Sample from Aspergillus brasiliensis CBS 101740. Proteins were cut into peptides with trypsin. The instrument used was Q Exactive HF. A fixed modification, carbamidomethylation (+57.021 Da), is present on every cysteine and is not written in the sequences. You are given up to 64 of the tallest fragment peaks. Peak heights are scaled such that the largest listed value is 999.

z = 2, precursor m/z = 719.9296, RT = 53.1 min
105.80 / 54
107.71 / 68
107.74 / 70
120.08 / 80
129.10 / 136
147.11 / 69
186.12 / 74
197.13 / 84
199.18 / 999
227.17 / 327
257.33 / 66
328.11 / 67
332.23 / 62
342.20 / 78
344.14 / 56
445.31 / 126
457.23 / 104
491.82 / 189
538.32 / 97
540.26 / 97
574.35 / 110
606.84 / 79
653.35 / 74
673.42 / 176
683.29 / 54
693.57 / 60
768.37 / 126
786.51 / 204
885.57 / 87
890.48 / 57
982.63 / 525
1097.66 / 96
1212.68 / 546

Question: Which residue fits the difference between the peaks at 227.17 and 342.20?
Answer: Peak-to-peak difference 115.03; matches aspartate (D), residue mass 115.03.

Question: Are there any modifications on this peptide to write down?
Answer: No modifications to list.

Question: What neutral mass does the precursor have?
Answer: 1437.845 Da, found by subtracting 1.00728 from the m/z and multiplying the difference by 2.

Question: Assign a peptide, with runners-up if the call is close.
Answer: LIDDPVLVEIGKK
Certainty: very high
Not ruled out: none found

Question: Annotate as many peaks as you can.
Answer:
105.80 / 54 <unassigned>
107.71 / 68 <unassigned>
107.74 / 70 <unassigned>
120.08 / 80 <unassigned>
129.10 / 136 <y1-H2O>
147.11 / 69 <y1>
186.12 / 74 <int. GK>
197.13 / 84 <int. PV>
199.18 / 999 <a2>
227.17 / 327 <b2>
257.33 / 66 <unassigned>
328.11 / 67 <int. DDP>
332.23 / 62 <y3>
342.20 / 78 <b3>
344.14 / 56 <int. IDD>
445.31 / 126 <y4>
457.23 / 104 <b4>
491.82 / 189 <y9++>
538.32 / 97 <int. PVLVE>
540.26 / 97 <unassigned>
574.35 / 110 <y5>
606.84 / 79 <y11++>
653.35 / 74 <b6>
673.42 / 176 <y6>
683.29 / 54 <unassigned>
693.57 / 60 <unassigned>
768.37 / 126 <unassigned>
786.51 / 204 <y7>
885.57 / 87 <y8>
890.48 / 57 <unassigned>
982.63 / 525 <y9>
1097.66 / 96 <y10>
1212.68 / 546 <y11>

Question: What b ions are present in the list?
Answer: b2, b3, b4 and b6.